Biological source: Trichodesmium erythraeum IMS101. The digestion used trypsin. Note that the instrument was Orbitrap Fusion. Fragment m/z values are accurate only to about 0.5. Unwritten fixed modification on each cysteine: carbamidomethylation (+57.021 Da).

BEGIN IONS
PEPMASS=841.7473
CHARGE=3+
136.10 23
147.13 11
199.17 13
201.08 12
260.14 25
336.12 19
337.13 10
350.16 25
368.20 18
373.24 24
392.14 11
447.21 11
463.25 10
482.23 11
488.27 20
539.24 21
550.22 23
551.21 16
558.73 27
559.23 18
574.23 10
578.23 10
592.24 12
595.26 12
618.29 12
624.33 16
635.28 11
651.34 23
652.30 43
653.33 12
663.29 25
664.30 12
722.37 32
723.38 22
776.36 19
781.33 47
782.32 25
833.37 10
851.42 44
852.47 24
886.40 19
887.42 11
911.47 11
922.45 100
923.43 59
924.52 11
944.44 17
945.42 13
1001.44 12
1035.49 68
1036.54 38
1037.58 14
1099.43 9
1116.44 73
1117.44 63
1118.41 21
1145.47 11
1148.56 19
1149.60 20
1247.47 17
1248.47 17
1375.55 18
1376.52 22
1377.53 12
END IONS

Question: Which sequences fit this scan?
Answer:
  MVHNGIEYGDMQLIAEAYDLLK | almost certain

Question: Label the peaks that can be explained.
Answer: imm(Y) (136.10), y1 (147.13), y2 (260.14), b3-18 (350.16), b3 (368.20), y3 (373.24), b4 (482.23), y4 (488.27), b5 (539.24), b10^2+ (558.73), b11^2+ or a6 (624.33), b6-17 (635.28), y5 (651.34), b6 (652.30), b6 isotope (653.33), y6 (722.37), b7 (781.33), b7 isotope (782.32), y7-18 (833.37), y7 (851.42), y7 isotope (852.47), y8 (922.45), y8 isotope (923.43), b8 (944.44), b8 isotope (945.42), b9 (1001.44), y9 (1035.49), y9 isotope (1036.54), b10-17 (1099.43), b10 (1116.44), b10 isotope (1117.44), y10 (1148.56), b11 (1247.47), b12 (1375.55)

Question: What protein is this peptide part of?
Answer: 6-phosphogluconate dehydrogenase, decarboxylating (Tery_1834, Q114I4), residues 184 to 205.